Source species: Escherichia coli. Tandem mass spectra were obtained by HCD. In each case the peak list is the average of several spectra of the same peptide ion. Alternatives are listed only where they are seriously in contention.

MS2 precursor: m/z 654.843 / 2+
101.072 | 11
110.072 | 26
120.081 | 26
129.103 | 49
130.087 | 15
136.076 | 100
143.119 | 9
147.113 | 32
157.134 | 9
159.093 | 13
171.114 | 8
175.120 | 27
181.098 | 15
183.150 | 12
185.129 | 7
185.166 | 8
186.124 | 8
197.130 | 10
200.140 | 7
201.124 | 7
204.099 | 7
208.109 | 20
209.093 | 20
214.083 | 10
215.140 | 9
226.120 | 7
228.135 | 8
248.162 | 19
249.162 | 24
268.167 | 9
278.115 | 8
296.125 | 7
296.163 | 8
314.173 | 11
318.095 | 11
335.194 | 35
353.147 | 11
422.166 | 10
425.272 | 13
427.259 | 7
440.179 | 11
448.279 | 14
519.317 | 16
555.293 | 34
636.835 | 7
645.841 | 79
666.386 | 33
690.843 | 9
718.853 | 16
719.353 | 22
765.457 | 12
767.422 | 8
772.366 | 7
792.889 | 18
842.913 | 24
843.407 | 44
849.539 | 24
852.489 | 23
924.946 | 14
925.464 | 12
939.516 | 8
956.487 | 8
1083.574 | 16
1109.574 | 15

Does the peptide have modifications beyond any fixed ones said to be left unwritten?
Negative.

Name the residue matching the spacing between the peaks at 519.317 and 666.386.
Gap of 147.069 observed, consistent with residue mass 147.068 for phenylalanine (F).

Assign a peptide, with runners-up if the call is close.
QPSGSSVFALSTK
Estimated confidence: confident
Close rivals: none

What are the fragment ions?
101.072 a_1+ | 120.081 imm. F | 129.103 y_1-H2O+ | 130.087 y_1-NH3+ | 147.113 y_1+ | 157.134 int AL-CO | 185.129 int AL | 201.124 int LS | 208.109 b_2-H2O+ | 209.093 b_2-NH3+ | 226.120 b_2+ | 248.162 y_2+ | 296.125 b_3-NH3+ | 335.194 y_3+ | 353.147 b_4-NH3+ | 440.179 b_5-NH3+ | 448.279 y_4+ | 519.317 y_5+ | 645.841 p-H2O++ | 666.386 y_6+ | 765.457 y_7+ | 772.366 b_8-H2O+ | 843.407 b_9-H2O+ | 852.489 y_8+ | 939.516 y_9+ | 956.487 b_10-H2O+ | 1083.574 y_11+

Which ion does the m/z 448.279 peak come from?
The peak at m/z 448.279 comes from y_4+, that is, the last 4 residues (LSTK), charge 1+.